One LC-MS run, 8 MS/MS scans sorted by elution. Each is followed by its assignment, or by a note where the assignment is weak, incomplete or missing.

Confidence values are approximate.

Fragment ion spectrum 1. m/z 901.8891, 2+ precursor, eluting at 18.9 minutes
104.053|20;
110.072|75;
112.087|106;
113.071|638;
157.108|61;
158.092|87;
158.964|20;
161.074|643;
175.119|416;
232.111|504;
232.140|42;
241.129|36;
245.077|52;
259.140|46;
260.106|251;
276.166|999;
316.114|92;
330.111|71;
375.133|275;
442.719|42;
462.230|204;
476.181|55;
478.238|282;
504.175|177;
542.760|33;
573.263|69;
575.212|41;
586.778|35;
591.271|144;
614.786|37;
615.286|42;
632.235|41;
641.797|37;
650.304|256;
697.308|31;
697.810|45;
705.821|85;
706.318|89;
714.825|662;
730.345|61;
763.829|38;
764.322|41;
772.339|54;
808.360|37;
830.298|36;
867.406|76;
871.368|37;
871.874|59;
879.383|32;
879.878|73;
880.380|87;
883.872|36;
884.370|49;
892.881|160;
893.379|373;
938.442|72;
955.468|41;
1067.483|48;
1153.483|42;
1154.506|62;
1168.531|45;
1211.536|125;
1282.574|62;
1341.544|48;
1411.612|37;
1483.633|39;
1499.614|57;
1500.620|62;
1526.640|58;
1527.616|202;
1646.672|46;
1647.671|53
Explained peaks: 175.119 y1; 276.166 y2; 462.230 y4; 591.271 y5; 955.468 y8; 478.238 y8^2; 542.760 y9^2; 614.786 y11^2; 650.304 y12^2; 714.825 y13^2; 772.339 y14^2; 260.106 b2; 375.133 b3; 504.175 b4; 575.212 b5; 632.235 b6; 1341.544 b12; 1527.616 b14; 157.108 y1-H2O; 158.092 y1-NH3; 259.140 y2-NH3; 573.263 y5-H2O; 730.345 y6-NH3; 867.406 y7-NH3; 938.442 y8-NH3; 1067.483 y9-NH3; 1211.536 y11-NH3; 1282.574 y12-NH3; 641.797 y12-NH3^2; 1411.612 y13-NH3; 705.821 y13-H2O^2; 706.318 y13-NH3^2; 1526.640 y14-NH3; 763.829 y14-NH3^2; 830.298 b8-H2O; 161.074 a1; 232.111 a2; 476.181 a4; 1499.614 a14; 892.881 precursor-H2O^2; 893.379 precursor-NH3^2; 245.077 internal DE; 316.114 internal ADE; 104.053 Imm-M; 110.072 Imm-H; 112.087 Imm-R-NH3; 615.286 y11^2+i; 1500.620 a14+i
Leading candidate: [+57.0215]-MADEAGSEAHREGETR (prob. 70%); alternatively none of these (prob. 30%)
Observed mass: 1801.764 Da

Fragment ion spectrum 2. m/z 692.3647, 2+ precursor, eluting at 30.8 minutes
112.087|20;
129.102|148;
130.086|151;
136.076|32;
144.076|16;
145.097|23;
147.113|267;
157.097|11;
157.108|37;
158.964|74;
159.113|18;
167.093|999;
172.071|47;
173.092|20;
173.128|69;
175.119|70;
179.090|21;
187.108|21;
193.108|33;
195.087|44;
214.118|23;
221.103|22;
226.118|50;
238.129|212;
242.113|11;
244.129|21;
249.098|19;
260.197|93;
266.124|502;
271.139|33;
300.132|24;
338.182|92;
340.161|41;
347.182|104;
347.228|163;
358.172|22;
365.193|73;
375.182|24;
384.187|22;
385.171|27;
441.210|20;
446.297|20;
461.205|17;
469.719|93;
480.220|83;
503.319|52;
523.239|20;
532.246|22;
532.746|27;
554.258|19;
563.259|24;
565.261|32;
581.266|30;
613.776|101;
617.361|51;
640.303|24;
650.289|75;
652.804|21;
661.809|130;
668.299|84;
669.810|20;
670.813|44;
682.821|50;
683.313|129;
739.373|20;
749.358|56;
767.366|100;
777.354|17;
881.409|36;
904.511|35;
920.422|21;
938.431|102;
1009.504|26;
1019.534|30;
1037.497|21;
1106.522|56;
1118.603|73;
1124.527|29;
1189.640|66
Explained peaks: 147.113 y1; 260.197 y2; 347.228 y3; 446.297 y4; 503.319 y5; 617.361 y6; 904.511 y9; 1019.534 y10; 1118.603 y11; 1189.640 y12; 266.124 b2; 365.193 b3; 480.220 b4; 581.266 b5; 668.299 b6; 767.366 b7; 384.187 b7^2; 881.409 b8; 441.210 b8^2; 938.431 b9; 469.719 b9^2; 1037.497 b10; 1124.527 b11; 129.102 y1-H2O; 130.086 y1-NH3; 347.182 b3-H2O; 563.259 b5-H2O; 650.289 b6-H2O; 749.358 b7-H2O; 375.182 b7-H2O^2; 920.422 b9-H2O; 461.205 b9-NH3^2; 1106.522 b11-H2O; 554.258 b11-NH3^2; 167.093 a1; 238.129 a2; 640.303 a6; 739.373 a7; 1009.504 a10; 144.076 internal NG-CO; 157.097 internal GV; 159.113 internal SV-CO; 172.071 internal NG; 187.108 internal SV; 214.118 internal VN; 226.118 internal GVS-H2O; 244.129 internal GVS; 271.139 internal VNG; 358.172 internal SVNG
Leading candidate: H[+57.0215]AVDTSVNGVSIK (prob. 80%); alternatively [+57.0215]-HAVDTSVNGVSIK (prob. 10%)
Observed mass: 1382.715 Da

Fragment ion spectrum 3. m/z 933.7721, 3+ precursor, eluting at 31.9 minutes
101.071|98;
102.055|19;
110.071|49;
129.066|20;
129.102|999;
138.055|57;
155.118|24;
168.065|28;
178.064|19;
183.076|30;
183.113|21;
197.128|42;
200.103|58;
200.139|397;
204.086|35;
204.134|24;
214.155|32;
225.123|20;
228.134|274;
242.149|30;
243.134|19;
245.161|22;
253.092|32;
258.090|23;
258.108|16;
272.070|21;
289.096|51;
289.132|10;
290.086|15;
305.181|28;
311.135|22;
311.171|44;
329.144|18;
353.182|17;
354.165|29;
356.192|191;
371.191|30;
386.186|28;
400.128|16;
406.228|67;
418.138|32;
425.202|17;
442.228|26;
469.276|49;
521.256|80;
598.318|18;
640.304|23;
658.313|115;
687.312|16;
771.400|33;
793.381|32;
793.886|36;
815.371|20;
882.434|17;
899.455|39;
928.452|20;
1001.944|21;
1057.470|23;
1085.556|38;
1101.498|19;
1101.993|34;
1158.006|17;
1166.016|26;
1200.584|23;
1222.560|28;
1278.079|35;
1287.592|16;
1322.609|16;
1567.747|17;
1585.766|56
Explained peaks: 204.134 y2; 305.181 y3; 406.228 y4; 521.256 y5; 658.313 y6; 771.400 y7; 899.455 y8; 1085.556 y10; 1200.584 y11; 1585.766 y14; 793.381 y14^2; 1001.944 y17^2; 1101.498 y19^2; 1166.016 y20^2; 1222.560 y21^2; 815.371 y21^3; 228.134 b2; 356.192 b3; 469.276 b4; 598.318 b5; 640.304 y6-H2O; 882.434 y8-NH3; 1567.747 y14-H2O; 1057.470 y18-NH3^2; 1278.079 y22-NH3^2; 129.102 a1; 200.139 a2; 200.103 internal AQ; 214.155 internal QL-CO; 225.123 internal LE-H2O; 242.149 internal QL; 243.134 internal LE; 253.092 internal HD; 258.090 internal PC[+57.0215]; 258.108 internal QE; 289.096 internal QC[+57.0215]; 289.132 internal C[+57.0215]K; 311.135 internal EAQ-H2O; 329.144 internal EAQ; 353.182 internal QLE-H2O; 371.191 internal QLE; 386.186 internal PC[+57.0215]K; 400.128 internal C[+57.0215]QE-H2O; 418.138 internal C[+57.0215]QE; 442.228 internal AQLE; 687.312 internal PC[+57.0215]KDSV; 101.071 Imm-Q; 102.055 Imm-E; 110.071 Imm-H; 793.886 y14^2+i; 1101.993 y19^2+i
Leading candidate: [+57.0215]-VAQLEAQC[+57.0215]QEPC[+57.0215]KDSVQIHDTTGK (prob. 70%); alternatively none of these (prob. 30%)
Observed mass: 2798.294 Da

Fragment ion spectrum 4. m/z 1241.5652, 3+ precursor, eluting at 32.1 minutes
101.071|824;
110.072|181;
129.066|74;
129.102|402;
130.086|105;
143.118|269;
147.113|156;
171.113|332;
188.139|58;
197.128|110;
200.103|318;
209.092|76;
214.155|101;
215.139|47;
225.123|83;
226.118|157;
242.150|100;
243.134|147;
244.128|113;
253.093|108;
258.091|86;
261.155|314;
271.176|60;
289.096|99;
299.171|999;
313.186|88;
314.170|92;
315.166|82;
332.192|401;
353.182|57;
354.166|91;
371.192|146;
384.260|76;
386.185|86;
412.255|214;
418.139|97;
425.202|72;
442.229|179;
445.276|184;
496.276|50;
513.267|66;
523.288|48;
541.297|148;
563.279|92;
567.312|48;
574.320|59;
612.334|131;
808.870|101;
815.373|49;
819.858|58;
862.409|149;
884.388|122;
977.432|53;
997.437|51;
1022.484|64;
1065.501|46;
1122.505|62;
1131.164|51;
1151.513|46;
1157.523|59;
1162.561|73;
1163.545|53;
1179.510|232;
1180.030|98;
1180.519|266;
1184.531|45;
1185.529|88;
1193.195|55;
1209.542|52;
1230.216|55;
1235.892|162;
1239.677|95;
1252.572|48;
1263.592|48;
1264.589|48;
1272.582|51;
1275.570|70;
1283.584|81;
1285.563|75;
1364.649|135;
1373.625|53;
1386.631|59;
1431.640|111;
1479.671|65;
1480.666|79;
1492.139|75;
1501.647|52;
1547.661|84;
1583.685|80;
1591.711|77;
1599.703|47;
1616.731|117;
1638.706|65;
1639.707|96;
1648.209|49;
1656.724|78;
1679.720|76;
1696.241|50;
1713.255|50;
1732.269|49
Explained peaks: 147.113 y1; 261.155 y2; 332.192 y3; 445.276 y4; 574.320 y5; 862.409 y7; 977.432 y8; 1162.561 y10; 1263.592 y11; 1364.649 y12; 1479.671 y13; 1616.731 y14; 808.870 y14^2; 1022.484 y18^2; 1272.582 y22^2; 1492.139 y25^2; 1591.711 y27^2; 171.113 b2; 299.171 b3; 412.255 b4; 541.297 b5; 612.334 b6; 1179.510 b10; 1679.720 b14; 997.437 b17^2; 1122.505 b19^2; 1180.030 b20^2; 1373.625 b24^2; 1639.707 b28^2; 1696.241 b29^2; 129.102 y1-H2O; 130.086 y1-NH3; 244.128 y2-NH3; 315.166 y3-NH3; 1599.703 y14-NH3; 523.288 b5-H2O; 1547.661 b13-NH3; 143.118 a2; 271.176 a3; 384.260 a4; 1151.513 a10; 1235.892 precursor-NH3^3; 200.103 internal AQ; 214.155 internal QL-CO; 215.139 internal LE-CO; 225.123 internal LE-H2O; 242.150 internal QL; 243.134 internal LE; 253.093 internal HD; 258.091 internal PC[+57.0215]; 289.096 internal QC[+57.0215]; 313.186 internal AQL; 314.170 internal LEA; 353.182 internal QLE-H2O; 371.192 internal QLE; 386.185 internal PC[+57.0215]K; 418.139 internal C[+57.0215]QE; 442.229 internal AQLE; 101.071 Imm-Q; 110.072 Imm-H; 1180.519 b10+i; 1264.589 y11+i; 1480.666 y13+i
Leading candidate: VAQLEAQC[+57.0215]QEPC[+57.0215]KDSVQIHDTTGKDC[+57.0215]QEIANK with a sodium ion in place of a proton (+21.982 Da); the site is not settled (prob. 90%)
Observed mass: 3721.674 Da

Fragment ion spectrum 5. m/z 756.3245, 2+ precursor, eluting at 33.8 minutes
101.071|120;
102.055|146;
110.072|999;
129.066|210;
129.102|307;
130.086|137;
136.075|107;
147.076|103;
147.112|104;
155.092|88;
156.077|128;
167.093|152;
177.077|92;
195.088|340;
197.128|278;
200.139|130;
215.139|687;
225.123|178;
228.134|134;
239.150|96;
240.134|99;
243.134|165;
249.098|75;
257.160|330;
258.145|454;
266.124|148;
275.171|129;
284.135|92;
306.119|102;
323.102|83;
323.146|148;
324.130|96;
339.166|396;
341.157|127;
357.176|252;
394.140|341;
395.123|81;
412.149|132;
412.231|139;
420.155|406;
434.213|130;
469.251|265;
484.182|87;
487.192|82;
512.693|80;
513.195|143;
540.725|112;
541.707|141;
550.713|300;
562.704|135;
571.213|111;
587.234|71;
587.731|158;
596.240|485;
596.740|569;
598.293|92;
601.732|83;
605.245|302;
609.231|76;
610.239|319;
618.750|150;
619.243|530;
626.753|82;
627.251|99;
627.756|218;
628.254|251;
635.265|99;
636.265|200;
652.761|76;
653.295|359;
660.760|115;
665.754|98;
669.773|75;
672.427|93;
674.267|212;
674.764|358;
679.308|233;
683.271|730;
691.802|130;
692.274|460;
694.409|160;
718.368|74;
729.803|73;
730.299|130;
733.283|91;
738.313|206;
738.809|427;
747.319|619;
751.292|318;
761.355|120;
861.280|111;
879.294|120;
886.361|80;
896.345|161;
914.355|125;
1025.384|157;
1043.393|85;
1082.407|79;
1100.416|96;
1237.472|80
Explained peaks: 147.112 y1; 275.171 y2; 412.231 y3; 469.251 y4; 598.293 y5; 761.355 y6; 635.265 y10^2; 691.802 y11^2; 243.134 b2; 357.176 b3; 751.292 b6; 914.355 b7; 1043.393 b8; 1100.416 b9; 1237.472 b10; 619.243 b10^2; 683.271 b11^2; 129.102 y1-H2O; 130.086 y1-NH3; 257.160 y2-H2O; 258.145 y2-NH3; 512.693 y8-H2O^2; 626.753 y10-NH3^2; 225.123 b2-H2O; 339.166 b3-H2O; 733.283 b6-H2O; 896.345 b7-H2O; 1025.384 b8-H2O; 1082.407 b9-H2O; 610.239 b10-H2O^2; 674.267 b11-H2O^2; 674.764 b11-NH3^2; 102.055 a1; 215.139 a2; 886.361 a7; 747.319 precursor-H2O^2; 167.093 internal GH-CO; 195.088 internal GH; 200.139 internal IN-CO; 228.134 internal IN; 266.124 internal HQ; 306.119 internal EGH-H2O; 323.146 internal GHQ; 324.130 internal EGH; 395.123 internal LQD[+37.9469]; 487.192 internal YEGH; 101.071 Imm-Q; 110.072 Imm-H; 136.075 Imm-Y; 627.251 y10-NH3^2+i
Leading candidate: EINLQDYEGHQK + a calcium ion in place of two protons (+37.947 Da) (site open) (prob. 90%)
Observed mass: 1510.634 Da

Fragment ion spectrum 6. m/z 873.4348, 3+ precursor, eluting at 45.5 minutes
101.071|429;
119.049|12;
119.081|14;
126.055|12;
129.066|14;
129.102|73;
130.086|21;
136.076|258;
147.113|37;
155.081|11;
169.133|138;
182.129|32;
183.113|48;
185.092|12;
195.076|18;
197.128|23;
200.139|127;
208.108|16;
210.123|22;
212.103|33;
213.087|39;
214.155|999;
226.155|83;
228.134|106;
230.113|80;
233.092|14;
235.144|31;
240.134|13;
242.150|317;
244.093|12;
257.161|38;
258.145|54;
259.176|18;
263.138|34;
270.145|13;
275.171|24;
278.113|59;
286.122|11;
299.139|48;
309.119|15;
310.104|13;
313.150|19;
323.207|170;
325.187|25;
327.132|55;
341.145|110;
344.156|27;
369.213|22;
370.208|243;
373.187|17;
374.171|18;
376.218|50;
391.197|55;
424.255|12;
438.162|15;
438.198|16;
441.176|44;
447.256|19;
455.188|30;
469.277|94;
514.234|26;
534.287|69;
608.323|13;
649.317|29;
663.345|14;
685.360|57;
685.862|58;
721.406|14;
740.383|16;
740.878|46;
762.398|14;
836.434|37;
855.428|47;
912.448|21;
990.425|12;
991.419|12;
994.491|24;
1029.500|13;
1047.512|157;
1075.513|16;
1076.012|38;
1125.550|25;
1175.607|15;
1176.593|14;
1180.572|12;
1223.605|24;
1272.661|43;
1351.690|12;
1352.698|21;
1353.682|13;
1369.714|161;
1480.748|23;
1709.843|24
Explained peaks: 147.113 y1; 275.171 y2; 376.218 y3; 447.256 y4; 534.287 y5; 649.317 y6; 762.398 y7; 1047.512 y10; 1175.607 y11; 1272.661 y12; 1369.714 y13; 685.360 y13^2; 1709.843 y16; 855.428 y16^2; 912.448 y17^2; 1075.513 y19^2; 129.066 b1; 242.150 b2; 370.208 b3; 469.277 b4; 129.102 y1-H2O; 130.086 y1-NH3; 257.161 y2-H2O; 258.145 y2-NH3; 373.187 y7-NH3^2; 1029.500 y10-H2O; 1351.690 y13-H2O; 1480.748 y14-NH3; 740.383 y14-H2O^2; 740.878 y14-NH3^2; 1180.572 y21-NH3^2; 101.071 a1; 214.155 a2; 155.081 internal PG; 185.092 internal PD-CO; 200.139 internal QV-CO; 212.103 internal NP; 213.087 internal PD; 226.155 internal PK; 228.134 internal QV; 230.113 internal TQ; 235.144 internal VY-CO; 244.093 internal DQ; 263.138 internal VY; 278.113 internal YN; 286.122 internal PGM; 299.139 internal YY-CO; 323.207 internal PPK; 327.132 internal YY; 341.145 internal PDQ; 391.197 internal QVY; 438.198 internal PDQP; 441.176 internal YYN; 455.188 internal NPDQ; 514.234 internal PGMID; 608.323 internal PPKPGM; 663.345 internal PDQPPK; 136.076 Imm-Y; 685.862 y13^2+i; 1076.012 y19^2+i
Leading candidate: [+57.0215]-AIQVYYNPDQPPKPGMIDSATQK (prob. 85%); alternatively none of these (prob. 15%)
PTMs: carbamidomethylation on the N-terminus
Formula: C116H180N30O37S
Precursor mass error: -0.8 ppm
Backbone bonds with an ion: 17 of 22
Observed mass: 2617.283 Da

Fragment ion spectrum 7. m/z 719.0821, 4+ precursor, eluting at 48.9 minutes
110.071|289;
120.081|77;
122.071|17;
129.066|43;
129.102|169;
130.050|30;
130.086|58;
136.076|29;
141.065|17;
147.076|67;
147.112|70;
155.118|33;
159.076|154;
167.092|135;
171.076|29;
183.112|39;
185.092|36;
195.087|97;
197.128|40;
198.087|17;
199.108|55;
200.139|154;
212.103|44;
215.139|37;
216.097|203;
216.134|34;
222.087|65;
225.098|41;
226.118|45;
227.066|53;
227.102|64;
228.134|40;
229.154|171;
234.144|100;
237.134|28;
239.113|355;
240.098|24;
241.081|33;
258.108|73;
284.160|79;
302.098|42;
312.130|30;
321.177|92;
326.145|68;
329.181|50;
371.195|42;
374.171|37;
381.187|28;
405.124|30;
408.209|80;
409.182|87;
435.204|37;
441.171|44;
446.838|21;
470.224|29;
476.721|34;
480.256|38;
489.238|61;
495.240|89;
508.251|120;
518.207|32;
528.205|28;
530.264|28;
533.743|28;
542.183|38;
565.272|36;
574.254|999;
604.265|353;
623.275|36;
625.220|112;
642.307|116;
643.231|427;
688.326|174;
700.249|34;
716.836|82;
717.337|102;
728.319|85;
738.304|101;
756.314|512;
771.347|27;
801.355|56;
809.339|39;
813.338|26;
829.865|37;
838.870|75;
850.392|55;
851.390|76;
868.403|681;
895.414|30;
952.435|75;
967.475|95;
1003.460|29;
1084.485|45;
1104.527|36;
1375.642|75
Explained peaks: 147.112 y1; 234.144 y2; 321.177 y3; 408.209 y4; 495.240 y5; 642.307 y6; 771.347 y7; 868.403 y8; 967.475 y9; 1104.527 y10; 1375.642 y13; 688.326 y13^2; 838.870 y15^2; 895.414 y16^2; 952.435 y17^2; 239.113 b2; 326.145 b3; 441.171 b4; 528.205 b5; 643.231 b6; 756.314 b7; 435.204 b8^2; 1084.485 b10; 1003.460 b18^2; 129.102 y1-H2O; 130.086 y1-NH3; 216.134 y2-H2O; 850.392 y8-H2O; 829.865 y15-H2O^2; 625.220 b6-H2O; 738.304 b7-H2O; 851.390 b8-H2O; 476.721 b9-H2O^2; 533.743 b10-H2O^2; 728.319 a7; 185.092 internal PS; 197.128 internal VP; 198.087 internal TN-H2O; 199.108 internal PE-CO; 200.139 internal NI-CO; 215.139 internal LT; 216.097 internal TN; 225.098 internal HS; 227.102 internal PE; 228.134 internal NI; 237.134 internal HV; 302.098 internal E[+57.0215]D; 312.130 internal SSH; 329.181 internal LTN; 374.171 internal PEF; 405.124 internal SDSD; 409.182 internal PSSH; 508.251 internal PSSHV; 110.071 Imm-H; 120.081 Imm-F
Leading candidate: THSDSDILTNIE[+57.0215]DPSSHVPEFSSSSK (prob. 50%); alternatively THSDSDILTNIED[+57.0215]PSSHVPEFSSSSK (prob. 20%); alternatively none of these (prob. 30%)
Observed mass: 2872.299 Da

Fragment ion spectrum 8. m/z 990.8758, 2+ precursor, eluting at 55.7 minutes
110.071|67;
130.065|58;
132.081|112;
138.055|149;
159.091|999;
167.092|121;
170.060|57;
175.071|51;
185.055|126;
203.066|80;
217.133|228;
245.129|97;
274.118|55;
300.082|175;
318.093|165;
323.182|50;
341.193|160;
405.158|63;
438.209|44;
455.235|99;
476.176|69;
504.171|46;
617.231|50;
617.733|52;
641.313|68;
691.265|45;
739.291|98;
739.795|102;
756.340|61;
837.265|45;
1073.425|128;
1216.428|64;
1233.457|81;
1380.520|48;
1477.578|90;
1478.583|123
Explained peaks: 341.193 y2; 455.235 y3; 641.313 y4; 756.340 y5; 1073.425 y8; 1233.457 y9; 617.231 y9^2; 1380.520 y10; 1477.578 y11; 739.291 y11^2; 203.066 b2; 318.093 b3; 504.171 b4; 323.182 y2-H2O; 438.209 y3-NH3; 1216.428 y9-NH3; 185.055 b2-H2O; 300.082 b3-H2O; 175.071 a2; 476.176 a4; 217.133 internal PF-CO; 245.129 internal PF; 405.158 internal PFC[+57.0215]; 110.071 Imm-H; 159.091 Imm-W; 617.733 y9^2+i; 739.795 y11^2+i; 1478.583 y11+i
Leading candidate: DSDWPFC[+57.0215]SDDDWNH[+57.0215]K (prob. 75%); alternatively none of these (prob. 25%)
Observed mass: 1979.737 Da

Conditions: The analysed material came from Mus musculus. Recorded for this sample: strain: CD1; material: plasma; extract: heparin-bound fraction; health: normal pancreas. The digest was prepared with trypsin. Acquisition was done on Q Exactive.